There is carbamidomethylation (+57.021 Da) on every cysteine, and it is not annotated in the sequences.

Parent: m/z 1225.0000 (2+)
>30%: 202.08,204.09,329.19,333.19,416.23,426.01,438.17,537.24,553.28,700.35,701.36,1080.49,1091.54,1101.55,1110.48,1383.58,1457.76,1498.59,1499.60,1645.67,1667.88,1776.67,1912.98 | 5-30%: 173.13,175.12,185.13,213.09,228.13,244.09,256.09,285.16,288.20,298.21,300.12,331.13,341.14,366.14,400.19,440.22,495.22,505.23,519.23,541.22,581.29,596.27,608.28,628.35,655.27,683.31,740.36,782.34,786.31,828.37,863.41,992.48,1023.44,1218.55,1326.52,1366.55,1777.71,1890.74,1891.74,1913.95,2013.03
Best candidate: NSADGLNMFDGTDSCYFHSGPR isolated at M+1 (likely, 75%); or N[Deamidated]SADGLNMFDGTDSCYFHSGPR (long shot, 5%); or NSADGLN[Deamidated]MFDGTDSCYFHSGPR (long shot, 5%)
Species: Homo sapiens; Neutral mass: 2447.985 Da (M+1 peak)
Identified fragments (best match): {"1383.58": "y12", "1110.48": "y9", "416.23": "y4", "1499.60": "y13 iso1", "553.28": "y5", "1645.67": "y14", "1498.59": "y13", "329.19": "y3", "701.36": "y6 iso1", "700.35": "y6", "202.08": "b2", "175.12": "y1", "1891.74": "y16 iso1", "863.41": "y7", "1890.74": "y16", "244.09": "internal-ADG", "1366.55": "y12-NH3", "541.22": "b6-NH3", "655.27": "b7-NH3", "786.31": "b8-NH3", "1023.44": "y8", "285.16": "internal-GLN", "331.13": "internal-SADG", "256.09": "b3-NH3"}

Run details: Organism: Homo sapiens. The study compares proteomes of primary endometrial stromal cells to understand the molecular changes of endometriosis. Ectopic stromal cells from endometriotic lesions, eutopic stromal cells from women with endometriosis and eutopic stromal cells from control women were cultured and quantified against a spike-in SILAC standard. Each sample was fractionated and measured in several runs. The sample: material: eutopic endometrial stromal cells; clinical group: control (no endometriosis); method: SILAC spike-in standard, Q Exactive LC-MS/MS. The peptides come from proteins digested with trypsin. MS/MS fragmentation: HCD.